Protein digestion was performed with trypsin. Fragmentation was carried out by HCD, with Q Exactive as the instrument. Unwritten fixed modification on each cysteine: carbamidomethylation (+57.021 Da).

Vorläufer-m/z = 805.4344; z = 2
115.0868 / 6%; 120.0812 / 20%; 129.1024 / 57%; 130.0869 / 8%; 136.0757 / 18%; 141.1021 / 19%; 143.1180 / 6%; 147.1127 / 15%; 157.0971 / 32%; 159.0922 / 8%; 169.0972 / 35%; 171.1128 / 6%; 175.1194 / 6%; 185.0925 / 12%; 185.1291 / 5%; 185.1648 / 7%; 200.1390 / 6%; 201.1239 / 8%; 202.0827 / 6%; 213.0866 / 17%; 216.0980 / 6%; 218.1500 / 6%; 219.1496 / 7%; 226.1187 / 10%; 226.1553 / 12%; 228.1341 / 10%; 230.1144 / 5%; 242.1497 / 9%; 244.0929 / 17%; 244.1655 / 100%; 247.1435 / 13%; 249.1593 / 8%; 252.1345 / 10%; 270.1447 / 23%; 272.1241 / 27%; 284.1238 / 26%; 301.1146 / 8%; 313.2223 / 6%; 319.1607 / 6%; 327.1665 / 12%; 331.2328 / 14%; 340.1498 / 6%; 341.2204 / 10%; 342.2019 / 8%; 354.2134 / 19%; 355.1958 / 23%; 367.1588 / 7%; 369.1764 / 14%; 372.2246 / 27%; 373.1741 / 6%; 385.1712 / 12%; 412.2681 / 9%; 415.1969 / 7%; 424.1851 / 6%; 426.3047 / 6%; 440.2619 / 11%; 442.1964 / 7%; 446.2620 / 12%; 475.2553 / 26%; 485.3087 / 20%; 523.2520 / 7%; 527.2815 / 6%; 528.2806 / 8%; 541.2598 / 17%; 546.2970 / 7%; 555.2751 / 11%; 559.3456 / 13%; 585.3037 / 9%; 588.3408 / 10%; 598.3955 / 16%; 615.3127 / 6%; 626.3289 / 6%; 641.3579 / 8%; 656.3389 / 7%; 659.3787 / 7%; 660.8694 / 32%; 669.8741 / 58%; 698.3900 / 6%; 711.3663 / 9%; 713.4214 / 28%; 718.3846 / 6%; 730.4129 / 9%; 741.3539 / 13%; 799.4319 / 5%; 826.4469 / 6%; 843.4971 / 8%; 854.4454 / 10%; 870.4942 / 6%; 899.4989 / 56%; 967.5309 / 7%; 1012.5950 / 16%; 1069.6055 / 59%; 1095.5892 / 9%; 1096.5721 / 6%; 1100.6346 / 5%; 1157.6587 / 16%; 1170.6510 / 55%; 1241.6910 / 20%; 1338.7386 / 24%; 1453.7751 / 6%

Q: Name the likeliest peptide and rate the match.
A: GVDPATGLWDIIQPK (confidence 0.99)

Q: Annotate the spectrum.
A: y2 at 244.17, y9 at 1069.61, y12(2+) at 669.87, a2 at 129.10, y7 at 899.50, y10 at 1170.65, internal PA at 169.10, b2 at 157.10, y12-H2O(2+) at 660.87, y6 at 713.42, y3 at 372.22, b3 at 272.12, internal DPA at 284.12, y12 at 1338.74, y3-NH3 at 355.20, internal PAT at 270.14, y4 at 485.31, y11 at 1241.69, internal PA-CO at 141.10, y3-H2O at 354.21, internal DP at 213.09, b6 at 541.26, y5 at 598.40, y1 at 147.11, b4 at 369.18, y2-H2O at 226.16, internal PATG at 327.17, internal DP-CO at 185.09, internal DPAT at 385.17, internal PAT-H2O at 252.13, internal QP at 226.12, b8 at 711.37, internal IQ at 242.15, internal DII at 342.20, internal LWDI at 528.28, imm W at 159.09, y1-NH3 at 130.09, b6-H2O at 523.25, internal LWD at 415.20, internal GL at 171.11, y13 at 1453.78, internal PATGLW at 626.33, internal GL-CO at 143.12, y13-H2O(2+) at 718.38, internal ATG at 230.11

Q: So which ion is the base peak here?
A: What appears at m/z 244.1655 is y2, namely the last 2 residues (PK), charge 1+.

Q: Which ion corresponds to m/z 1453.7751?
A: At m/z 1453.7751: y13, corresponding to the last 13 residues (DPATGLWDIIQPK), charge 1+.

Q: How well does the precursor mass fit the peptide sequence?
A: The m/z calculates to 805.4329, so the error is +1.9 ppm.

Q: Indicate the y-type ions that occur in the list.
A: y1, y2, y3, y4, y5, y6, y7, y9, y10, y11, y12 and y13.